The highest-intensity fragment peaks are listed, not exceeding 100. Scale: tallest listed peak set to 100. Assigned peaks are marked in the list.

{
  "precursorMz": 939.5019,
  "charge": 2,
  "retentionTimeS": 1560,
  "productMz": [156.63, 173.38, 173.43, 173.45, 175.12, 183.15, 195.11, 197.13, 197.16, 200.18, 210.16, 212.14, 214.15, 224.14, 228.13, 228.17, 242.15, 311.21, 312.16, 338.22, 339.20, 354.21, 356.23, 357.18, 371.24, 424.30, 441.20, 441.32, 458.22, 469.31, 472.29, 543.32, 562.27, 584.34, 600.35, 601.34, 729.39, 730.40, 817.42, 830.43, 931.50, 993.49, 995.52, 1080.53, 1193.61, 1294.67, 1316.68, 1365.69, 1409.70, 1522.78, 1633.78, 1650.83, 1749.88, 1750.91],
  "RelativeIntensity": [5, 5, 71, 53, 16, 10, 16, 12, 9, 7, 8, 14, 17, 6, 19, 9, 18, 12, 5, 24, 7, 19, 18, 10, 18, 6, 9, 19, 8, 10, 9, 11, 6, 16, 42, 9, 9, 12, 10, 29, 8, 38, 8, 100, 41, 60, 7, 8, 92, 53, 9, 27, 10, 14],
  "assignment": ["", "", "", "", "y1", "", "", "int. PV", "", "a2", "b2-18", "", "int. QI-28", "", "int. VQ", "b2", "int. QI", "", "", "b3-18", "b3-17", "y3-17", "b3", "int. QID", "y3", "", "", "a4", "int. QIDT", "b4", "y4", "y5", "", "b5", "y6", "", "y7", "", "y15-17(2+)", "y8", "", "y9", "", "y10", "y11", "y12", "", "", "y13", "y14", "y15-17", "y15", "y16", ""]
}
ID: KVQIDTLSYTEGATPVR
Confidence in the match: 99%
Modifications: none | Elemental formula: C82H136N22O28 | Mass error: -0.1 ppm | Bonds covered: 15 of 16 | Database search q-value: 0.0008 | From protein: Heat shock protein 90 (Heat shock protein HtpG)(High temperature protein G) (htpG, Q18D10) | Protein positions: 135-151 | Observed mass: 1876.989 Da

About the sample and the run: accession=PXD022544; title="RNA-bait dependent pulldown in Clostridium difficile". Source organism: Clostridioides difficile 630. Conditions of this sample: strain: 630; material: cell lysate; extract: RNA-bait pull-down eluate (streptavidin beads). Cleaved with trypsin. Fragmentation was carried out by HCD, with Orbitrap Fusion as the instrument.